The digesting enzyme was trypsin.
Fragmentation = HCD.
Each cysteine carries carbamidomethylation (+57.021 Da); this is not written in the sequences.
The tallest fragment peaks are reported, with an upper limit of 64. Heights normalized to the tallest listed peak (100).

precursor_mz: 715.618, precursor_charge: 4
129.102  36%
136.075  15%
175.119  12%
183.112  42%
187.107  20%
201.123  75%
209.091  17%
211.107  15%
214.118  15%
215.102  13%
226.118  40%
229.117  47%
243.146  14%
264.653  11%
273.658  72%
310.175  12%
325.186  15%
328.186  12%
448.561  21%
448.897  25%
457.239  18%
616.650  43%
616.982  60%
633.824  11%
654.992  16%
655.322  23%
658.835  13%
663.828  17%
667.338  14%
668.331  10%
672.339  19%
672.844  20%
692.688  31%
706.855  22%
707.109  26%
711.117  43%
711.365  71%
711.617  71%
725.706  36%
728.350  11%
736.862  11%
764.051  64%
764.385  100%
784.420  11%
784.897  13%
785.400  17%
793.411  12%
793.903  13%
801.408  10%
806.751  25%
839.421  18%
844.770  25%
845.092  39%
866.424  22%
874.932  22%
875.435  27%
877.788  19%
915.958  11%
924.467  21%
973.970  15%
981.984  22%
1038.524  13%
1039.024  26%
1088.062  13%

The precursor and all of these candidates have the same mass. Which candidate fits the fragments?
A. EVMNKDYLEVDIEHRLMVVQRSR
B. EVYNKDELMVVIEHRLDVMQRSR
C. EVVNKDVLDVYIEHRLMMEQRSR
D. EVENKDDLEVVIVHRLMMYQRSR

The answer is C. Series b and y, matched ions: 4 for A, 4 for B, 22 for C and 4 for D.

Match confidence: 99%
What each peak is: 764.39: y18+++ isotope; 201.12: a2; 273.66: y4++; 711.62: precursor-NH3++++ isotope; 711.37: precursor-NH3++++; 764.05: y18+++; 616.98: y14+++ isotope; 229.12: b2; 711.12: precursor-H2O++++; 616.65: y14+++; 725.71: y17+++; 692.69: y16+++; 875.44: y13++ isotope; 1039.02: y16++ isotope; 448.90: y10+++ isotope; 806.75: y19+++; 844.77: y20+++; 655.32: y15+++ isotope; 981.98: y15++; 874.93: y13++; 866.42: y13-NH3++; 448.56: y10+++; 924.47: y14++; 672.84: y10++ isotope; 187.11: internal-DV-CO; 672.34: y10++; 877.79: y21+++; 457.24: internal-VNKD; 785.40: y12-NH3++ isotope; 663.83: y10-NH3++; 654.99: y15+++; 136.08: immonium Y; 214.12: internal-VN; 211.11: b2-H2O; 243.15: internal-NK; 667.34: b6-H2O; 784.90: y12-NH3++; 1088.06: y17++; 1038.52: y16++; 215.10: internal-DV; 175.12: y1; 310.18: b3-H2O; 793.41: y12++; 328.19: b3; 915.96: y14-NH3++; 264.65: y4-H2O++; 784.42: b7; 633.82: y20++++; 736.86: y11++; 728.35: y11-NH3++; 668.33: b6-NH3